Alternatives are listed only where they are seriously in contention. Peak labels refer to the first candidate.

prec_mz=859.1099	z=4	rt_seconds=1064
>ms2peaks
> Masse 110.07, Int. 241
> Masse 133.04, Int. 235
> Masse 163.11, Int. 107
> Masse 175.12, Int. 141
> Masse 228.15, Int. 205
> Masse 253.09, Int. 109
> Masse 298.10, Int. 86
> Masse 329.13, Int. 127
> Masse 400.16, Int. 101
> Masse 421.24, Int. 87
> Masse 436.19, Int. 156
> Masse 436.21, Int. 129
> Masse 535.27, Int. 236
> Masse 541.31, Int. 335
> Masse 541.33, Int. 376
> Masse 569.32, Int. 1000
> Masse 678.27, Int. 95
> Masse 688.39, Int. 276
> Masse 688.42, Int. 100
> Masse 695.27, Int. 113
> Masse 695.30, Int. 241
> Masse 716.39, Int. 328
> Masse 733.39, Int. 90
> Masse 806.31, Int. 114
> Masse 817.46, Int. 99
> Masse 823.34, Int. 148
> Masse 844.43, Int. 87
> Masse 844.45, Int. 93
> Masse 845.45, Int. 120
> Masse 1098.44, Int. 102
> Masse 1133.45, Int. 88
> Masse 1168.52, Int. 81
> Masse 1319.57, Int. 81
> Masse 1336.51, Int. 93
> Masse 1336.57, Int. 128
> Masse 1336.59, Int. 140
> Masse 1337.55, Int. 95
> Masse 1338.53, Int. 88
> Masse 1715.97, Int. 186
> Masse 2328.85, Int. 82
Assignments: 175.12: y1 +R; 436.19: y3 +C[+57.0215]T; 535.27: y4 +V; 695.30: y5 +C[+57.0215]; 823.34: y6 +Q; 1336.57: y11; 2328.85: y19; 228.15: b2 +RA; 569.32: b5 +PPF; 716.39: b6 +F; 844.45: b7 +Q; 1133.45: b19 2+; 678.27: y5-NH3; 806.31: y6-NH3; 688.39: a6; 329.13: internal-C[+57.0215]PA; 400.16: internal-FDH; 110.07: immonium H; 133.04: immonium C(cam)
Peptide call: RAPPFFQC[+57.0215]TC[+57.0215]GDTFDHC[+57.0215]PAAC[+57.0215]NQC[+57.0215]VC[+57.0215]TR
Match confidence: probable
Runners-up: -
PTMs: carbamidomethylation on C8, carbamidomethylation on C10, carbamidomethylation on C17, carbamidomethylation on C21, carbamidomethylation on C24 and carbamidomethylation on C26; Explained intensity: 60%; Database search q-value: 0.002

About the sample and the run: Species of origin: Arachis hypogaea. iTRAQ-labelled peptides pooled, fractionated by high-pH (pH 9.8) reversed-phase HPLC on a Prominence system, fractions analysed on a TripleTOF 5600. Conditions of this sample: run type: fraction series; material: shell; extract: high-pH reversed-phase peptide fraction; itraq channels: mixed treatment conditions. Proteolytic enzyme: trypsin. Instrument: TripleTOF 5600.